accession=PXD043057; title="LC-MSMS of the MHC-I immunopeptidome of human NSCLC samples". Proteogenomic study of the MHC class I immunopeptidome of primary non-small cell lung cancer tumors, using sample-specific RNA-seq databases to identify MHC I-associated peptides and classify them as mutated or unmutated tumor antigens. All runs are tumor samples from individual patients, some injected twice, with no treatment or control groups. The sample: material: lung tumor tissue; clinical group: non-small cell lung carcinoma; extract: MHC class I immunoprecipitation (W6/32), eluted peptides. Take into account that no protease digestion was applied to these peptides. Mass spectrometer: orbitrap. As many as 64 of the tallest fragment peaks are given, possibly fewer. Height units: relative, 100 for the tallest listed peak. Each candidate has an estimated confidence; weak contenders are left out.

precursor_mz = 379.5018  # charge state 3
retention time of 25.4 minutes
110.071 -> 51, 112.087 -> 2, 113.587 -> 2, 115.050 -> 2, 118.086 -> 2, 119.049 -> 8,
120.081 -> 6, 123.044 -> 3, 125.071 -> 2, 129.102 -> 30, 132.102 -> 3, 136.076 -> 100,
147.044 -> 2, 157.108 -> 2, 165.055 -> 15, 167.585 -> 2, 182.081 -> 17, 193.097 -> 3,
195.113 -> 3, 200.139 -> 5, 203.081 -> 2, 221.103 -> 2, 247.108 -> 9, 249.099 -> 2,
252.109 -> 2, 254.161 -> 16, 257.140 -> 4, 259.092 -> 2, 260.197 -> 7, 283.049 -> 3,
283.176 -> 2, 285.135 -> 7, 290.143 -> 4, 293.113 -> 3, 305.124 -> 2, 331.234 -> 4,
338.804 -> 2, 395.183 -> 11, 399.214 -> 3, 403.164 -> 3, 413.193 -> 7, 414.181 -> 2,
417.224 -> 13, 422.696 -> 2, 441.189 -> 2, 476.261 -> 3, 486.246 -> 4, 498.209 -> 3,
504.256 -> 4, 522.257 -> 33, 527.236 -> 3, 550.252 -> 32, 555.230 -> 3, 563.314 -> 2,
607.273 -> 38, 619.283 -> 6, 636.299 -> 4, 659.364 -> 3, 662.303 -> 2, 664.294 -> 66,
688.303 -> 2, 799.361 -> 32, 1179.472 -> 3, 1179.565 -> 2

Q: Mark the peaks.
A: 136.076 (imm Y) | 664.294 (b(6)) | 110.071 (imm H) | 607.273 (b(5)) | 522.257 (a(4)) | 550.252 (b(4)) | 182.081 (y(1)) | 395.183 (b(3)-H2O) | 285.135 (b(2)) | 413.193 (b(3)) | 120.081 (imm F) | 257.140 (a(2)) | 636.299 (a(6)) | 293.113 (y(2)-NH3) | 115.050 (internal-GG) | 414.181 (b(7)++) | 252.109 (internal-HGG)

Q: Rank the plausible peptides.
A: HFQHGGYQY 99%
Likely interfering peptide: RPYSDSTAKL [z=3] - 132.102 (y(1)) | 254.161 (b(2)) | 260.197 (y(2)) | 331.234 (y(3)) | 417.224 (b(3)) | 504.256 (b(4)) | 619.283 (b(5))